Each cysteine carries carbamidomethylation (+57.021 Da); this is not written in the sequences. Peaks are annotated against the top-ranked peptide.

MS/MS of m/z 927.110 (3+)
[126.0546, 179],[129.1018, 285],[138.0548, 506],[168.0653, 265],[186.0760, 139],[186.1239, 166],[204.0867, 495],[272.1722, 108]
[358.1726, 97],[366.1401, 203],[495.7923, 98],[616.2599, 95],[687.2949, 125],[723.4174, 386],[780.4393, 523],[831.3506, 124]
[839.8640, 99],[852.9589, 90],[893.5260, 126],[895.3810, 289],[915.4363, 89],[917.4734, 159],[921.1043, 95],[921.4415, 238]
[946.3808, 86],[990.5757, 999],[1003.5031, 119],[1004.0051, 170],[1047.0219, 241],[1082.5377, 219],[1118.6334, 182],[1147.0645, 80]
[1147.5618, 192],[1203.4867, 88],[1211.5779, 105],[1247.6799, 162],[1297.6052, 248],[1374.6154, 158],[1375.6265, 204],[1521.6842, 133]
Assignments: 272.17 y2 | 723.42 y7 | 780.44 y8 | 893.53 y9 | 990.58 y10 | 495.79 y10²⁺ | 1118.63 y11 | 1247.68 y12 | 852.96 y18²⁺ | 917.47 y19²⁺ | 1003.50 y21²⁺ | 1047.02 y22²⁺ | 1082.54 y23²⁺ | 1147.06 y24²⁺ | 1211.58 y25²⁺ | 1297.61 y27²⁺ | 186.12 b2 | 358.17 b4 | 616.26 b6 | 687.29 b7 | 831.35 b9 | 946.38 b10 | 1203.49 b13 | 895.38 b19²⁺ | 921.10 precursor-H2O³⁺ | 921.44 precursor-NH3³⁺ | 1004.01 y21²⁺+i | 1147.56 y24²⁺+i
Suggested sequence: GKGDEEASGDEGASGGKEQPLGPPSGIPR
Confidence in the match: very strong
Mods: none
Formula: C114H183N35O46
Calculated monoisotopic mass: 2778.3056 Da
Intensity explained: 67%
Bonds covered: 17 of 28
Organism: Toxoplasma gondii
Neutral mass: 2778.308 Da

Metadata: The sample comes from Toxoplasma gondii ME49. Experimental condition: strain: ME49; extract: in-gel tryptic digest. Proteolytic enzyme: trypsin. For these measurements the instrument was Orbitrap Eclipse.